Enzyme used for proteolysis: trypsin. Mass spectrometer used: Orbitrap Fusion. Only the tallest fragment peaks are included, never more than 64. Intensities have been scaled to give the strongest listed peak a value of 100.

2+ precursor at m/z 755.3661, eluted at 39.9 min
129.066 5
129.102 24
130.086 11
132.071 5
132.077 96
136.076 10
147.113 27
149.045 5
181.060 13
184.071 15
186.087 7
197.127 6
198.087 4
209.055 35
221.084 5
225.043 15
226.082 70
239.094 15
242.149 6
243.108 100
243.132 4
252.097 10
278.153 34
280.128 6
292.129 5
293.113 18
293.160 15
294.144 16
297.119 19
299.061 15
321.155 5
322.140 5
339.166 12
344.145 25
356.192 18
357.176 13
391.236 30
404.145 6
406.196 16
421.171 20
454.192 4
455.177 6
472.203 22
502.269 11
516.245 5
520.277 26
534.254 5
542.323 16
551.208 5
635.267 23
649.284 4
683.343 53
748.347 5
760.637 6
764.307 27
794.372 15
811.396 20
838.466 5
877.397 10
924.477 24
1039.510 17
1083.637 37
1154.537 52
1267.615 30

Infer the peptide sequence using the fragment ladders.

Precursor: m/z 755.3661; charge: 2+; neutral mass: 1508.718 Da.

y series, C-terminal residue first, counted from water plus a proton (19.018):
y1 147.113: +128.095 = K
y2 278.153: +131.040 = M
y3 391.236: +113.083 = L/I
y4 520.277: +129.041 = E
y5 683.343: +163.066 = Y
y6 811.396: +128.053 = Q
y7 924.477: +113.081 = L/I
y8 1039.510: +115.033 = D
y9 1154.537: +115.027 = D
y10 1267.615: +113.078 = L/I
Last y ion to MH+: 242.11 = a gap that may be E + L/I, or N + Q (this step gives no order)

With a proton (1.007) as the starting point, the b ladder from the N-terminus reads:
b2 243.108: +242.101 = a gap that may be N + Q (this step gives no order)
b3 356.192: +113.084 = L/I

Result: [gap 242.101]LDDLQYELMK, incomplete where a mass is shown. Leu and Ile weigh the same, so both are written L.

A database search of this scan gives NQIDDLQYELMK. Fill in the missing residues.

Gap 242.101 -> NQ (242.102)
Whole peptide: calculated 1508.718 Da, measured 1508.718.

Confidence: high
Fragment assignments:
mz,ion
129.102,y1-H2O
130.086,y1-NH3
136.076,imm(Y)
147.113,y1
226.082,b2-NH3
242.149,QI internal
243.108,b2
243.132,EL internal
278.153,y2
292.129,QY internal
293.113,YE internal
339.166,b3-NH3
344.145,IDD internal
356.192,b3
357.176,QID internal
391.236,y3
406.196,YEL internal
421.171,QYE internal
454.192,b4-NH3
472.203,QIDD internal
502.269,y4-H2O
520.277,y4
534.254,LQYE internal
683.343,y5
794.372,y6-NH3
811.396,y6
924.477,y7
1039.510,y8
1154.537,y9
1267.615,y10